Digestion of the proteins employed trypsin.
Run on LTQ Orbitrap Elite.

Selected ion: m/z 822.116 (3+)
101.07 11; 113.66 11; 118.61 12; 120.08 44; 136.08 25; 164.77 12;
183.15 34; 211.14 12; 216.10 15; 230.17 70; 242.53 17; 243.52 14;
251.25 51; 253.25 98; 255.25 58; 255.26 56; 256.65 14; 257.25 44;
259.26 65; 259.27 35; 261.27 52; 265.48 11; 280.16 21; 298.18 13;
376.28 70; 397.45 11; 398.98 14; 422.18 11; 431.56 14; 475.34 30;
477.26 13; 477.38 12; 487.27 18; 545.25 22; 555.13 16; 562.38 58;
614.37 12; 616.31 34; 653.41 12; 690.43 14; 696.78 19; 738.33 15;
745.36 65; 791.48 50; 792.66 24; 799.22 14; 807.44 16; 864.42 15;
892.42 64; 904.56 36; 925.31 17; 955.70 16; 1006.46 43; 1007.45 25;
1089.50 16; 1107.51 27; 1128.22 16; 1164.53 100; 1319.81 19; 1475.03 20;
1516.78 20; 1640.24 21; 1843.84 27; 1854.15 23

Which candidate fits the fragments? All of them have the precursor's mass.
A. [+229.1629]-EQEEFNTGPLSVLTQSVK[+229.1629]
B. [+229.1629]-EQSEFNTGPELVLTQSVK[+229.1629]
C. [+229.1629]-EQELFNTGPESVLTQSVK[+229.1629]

Answer: A, [+229.1629]-EQEEFNTGPLSVLTQSVK[+229.1629]. Tally of matched b and y ions: 13 for A, 7 for B and 8 for C.

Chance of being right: 99%
Identified fragments: imm. Q (101.07); imm. F (120.08); intact tag (230.17); internal PLS-H2O (280.16); internal PLS (298.18); y1 (376.28); y2 (475.34); b2 (487.27); y3 (562.38); b3 (616.31); y4 (690.43); b4 (745.36); y5 (791.48); a5 (864.42); b5 (892.42); y6 (904.56); b6 (1006.46); b7-H2O (1089.50); b7 (1107.51); b8 (1164.53)